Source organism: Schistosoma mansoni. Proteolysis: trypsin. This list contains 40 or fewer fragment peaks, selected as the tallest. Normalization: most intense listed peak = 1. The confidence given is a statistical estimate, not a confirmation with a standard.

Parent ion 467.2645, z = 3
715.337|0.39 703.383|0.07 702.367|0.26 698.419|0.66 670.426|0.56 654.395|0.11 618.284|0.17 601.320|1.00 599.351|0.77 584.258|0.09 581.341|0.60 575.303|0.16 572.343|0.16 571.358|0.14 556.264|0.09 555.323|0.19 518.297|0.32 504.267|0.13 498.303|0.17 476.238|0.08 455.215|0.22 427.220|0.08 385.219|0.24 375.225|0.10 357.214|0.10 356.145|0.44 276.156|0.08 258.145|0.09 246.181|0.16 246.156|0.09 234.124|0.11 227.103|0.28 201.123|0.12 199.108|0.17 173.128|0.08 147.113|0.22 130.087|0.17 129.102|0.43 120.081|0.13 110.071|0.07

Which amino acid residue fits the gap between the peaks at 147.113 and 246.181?
The gap comes to 99.068. The residue that fits is valine (V), residue mass 99.068.

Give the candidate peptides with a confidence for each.
IRDLTVTPEEVK
Confidence: firm

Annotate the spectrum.
y5 601.320
b5 599.351
b6 698.419
b5-H2O 581.341
a6 670.426
internal PEE 356.145
y1-H2O 129.102
internal PE 227.103
y6 702.367
b3 385.219
internal PEEV 455.215
y1 147.113
y1-NH3 130.087
internal TP 199.108
b4 498.303
y2 246.181
a5 571.358
y4 504.267
internal TV 201.123
y3 375.225
y3-H2O 357.214
internal TV-CO 173.128
internal VTPE 427.220